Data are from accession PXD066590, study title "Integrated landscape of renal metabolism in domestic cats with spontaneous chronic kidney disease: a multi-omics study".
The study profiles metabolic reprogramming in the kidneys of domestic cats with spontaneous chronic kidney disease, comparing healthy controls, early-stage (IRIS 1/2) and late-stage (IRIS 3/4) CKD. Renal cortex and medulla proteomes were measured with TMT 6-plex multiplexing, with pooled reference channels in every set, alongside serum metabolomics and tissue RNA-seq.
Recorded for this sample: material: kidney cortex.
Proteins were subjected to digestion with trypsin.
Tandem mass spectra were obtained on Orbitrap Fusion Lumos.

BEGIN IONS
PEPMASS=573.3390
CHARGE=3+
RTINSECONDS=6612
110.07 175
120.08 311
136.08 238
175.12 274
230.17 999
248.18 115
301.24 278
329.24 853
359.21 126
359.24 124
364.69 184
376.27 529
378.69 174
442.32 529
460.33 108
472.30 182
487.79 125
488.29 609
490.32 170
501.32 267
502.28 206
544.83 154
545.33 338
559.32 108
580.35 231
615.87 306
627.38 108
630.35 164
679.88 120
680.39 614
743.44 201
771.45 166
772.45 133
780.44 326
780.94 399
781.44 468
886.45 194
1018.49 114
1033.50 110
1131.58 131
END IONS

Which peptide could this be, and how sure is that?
{"[TMT6plex]-K[TMT6plex]IC[Carbamidomethyl]DIAAELAR": "secure"}

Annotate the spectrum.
{"175.12": "y1", "230.17": "whole tag", "359.24": "y3", "488.29": "y4", "544.83": "b5++", "559.32": "y5", "580.35": "b6++", "615.87": "b7++", "630.35": "y6", "680.39": "b8++", "743.44": "y7", "772.45": "b10++", "1018.49": "y9", "1131.58": "y10"}

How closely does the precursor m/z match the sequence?
The m/z should be 573.3394 in theory, so the error is -0.6 ppm.